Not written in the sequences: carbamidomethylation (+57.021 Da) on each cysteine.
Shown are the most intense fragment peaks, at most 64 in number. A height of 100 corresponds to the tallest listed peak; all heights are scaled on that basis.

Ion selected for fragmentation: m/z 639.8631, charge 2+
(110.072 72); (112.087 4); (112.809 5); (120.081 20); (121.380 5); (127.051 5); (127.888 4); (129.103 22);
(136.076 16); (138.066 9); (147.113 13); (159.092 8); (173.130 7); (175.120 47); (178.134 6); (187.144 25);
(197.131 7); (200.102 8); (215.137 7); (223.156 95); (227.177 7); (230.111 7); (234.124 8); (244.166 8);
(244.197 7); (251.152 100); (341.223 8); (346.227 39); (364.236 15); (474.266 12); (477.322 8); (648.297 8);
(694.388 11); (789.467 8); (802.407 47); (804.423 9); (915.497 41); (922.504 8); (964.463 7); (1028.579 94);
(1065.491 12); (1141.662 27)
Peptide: HLLIAQELADR [very high, 99%]
Monoisotopic mass: 1277.7092 Da
Precursor error: +1.9 ppm
Intensity explained: 70%
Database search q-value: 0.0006
Taxon: Homo sapiens
Precursor neutral mass: 1277.712 Da
Order not fixed by the main ion series: A5-E7, L8-D10
Annotated peaks: {"immonium H": 110.07, "immonium R-17": 112.09, "y1": 175.12, "internal AQ": 200.10, "a2": 223.16, "internal LL": 227.18, "b2": 251.15, "b3-18": 346.23, "b3": 364.24, "y4": 474.27, "b4": 477.32, "y7": 802.41, "y8": 915.50, "y9": 1028.58, "y10": 1141.66}

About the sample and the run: The sample under study is from Homo sapiens. The sample: material: BCL6 immunocomplex gel band; extract: BCL6 immunoprecipitation, in-gel trypsin digest; treatment: bait: BCL6. The digestion used trypsin. Data were collected with HCD fragmentation on Orbitrap Fusion Lumos.